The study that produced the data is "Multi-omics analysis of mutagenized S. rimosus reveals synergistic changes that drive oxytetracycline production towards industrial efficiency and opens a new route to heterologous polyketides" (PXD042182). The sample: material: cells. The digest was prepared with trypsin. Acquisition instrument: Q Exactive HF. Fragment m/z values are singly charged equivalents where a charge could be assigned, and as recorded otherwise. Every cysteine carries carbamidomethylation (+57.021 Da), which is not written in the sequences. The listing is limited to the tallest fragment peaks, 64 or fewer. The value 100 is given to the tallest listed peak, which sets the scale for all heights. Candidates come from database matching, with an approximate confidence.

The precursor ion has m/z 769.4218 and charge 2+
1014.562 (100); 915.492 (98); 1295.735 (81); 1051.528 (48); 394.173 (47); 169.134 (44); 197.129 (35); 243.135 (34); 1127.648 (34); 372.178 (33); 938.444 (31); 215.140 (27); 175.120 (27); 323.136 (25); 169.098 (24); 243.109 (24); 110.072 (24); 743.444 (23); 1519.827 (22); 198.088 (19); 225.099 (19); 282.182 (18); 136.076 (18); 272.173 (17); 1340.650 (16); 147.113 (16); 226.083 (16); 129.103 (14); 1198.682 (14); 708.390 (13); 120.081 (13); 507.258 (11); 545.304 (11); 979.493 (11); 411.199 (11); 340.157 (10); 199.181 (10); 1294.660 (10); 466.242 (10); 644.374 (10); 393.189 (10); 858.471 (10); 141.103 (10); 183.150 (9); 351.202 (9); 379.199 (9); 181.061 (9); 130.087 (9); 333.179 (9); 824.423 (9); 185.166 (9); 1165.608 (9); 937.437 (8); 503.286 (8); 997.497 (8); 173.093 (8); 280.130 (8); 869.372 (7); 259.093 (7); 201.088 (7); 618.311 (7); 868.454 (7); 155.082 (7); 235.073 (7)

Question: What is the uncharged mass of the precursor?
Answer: The neutral mass is 1536.829 Da, from (m/z − 1.00728) × 2.

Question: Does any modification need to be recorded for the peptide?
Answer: No, there is none to report.

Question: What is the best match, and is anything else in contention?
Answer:
1. QNPAIVGDVVGEALR, high, 99%

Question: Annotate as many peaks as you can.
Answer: y10 1014.562, y9 915.492, y13 1295.735, b4-NH3 394.173, y11 1127.648, y1 175.120, b3-NH3 323.136, int PA 169.098, b2 243.109, y7 743.444, b2-H2O 225.099, int PAI 282.182, b2-NH3 226.083, y12 1198.682, b5-NH3 507.258, y5 545.304, b4 411.199, y6 644.374, b4-H2O 393.189, y8 858.471, int PA-CO 141.103, int EA-CO 173.093, int EA 201.088

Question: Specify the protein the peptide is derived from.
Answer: Pimeloyl-[acyl-carrier protein] synthase (bioI2, A0ABY3YTI3), residues 286 to 300.

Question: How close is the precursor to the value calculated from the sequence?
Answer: A theoretical m/z of 769.4203 puts the error at +2.0 ppm.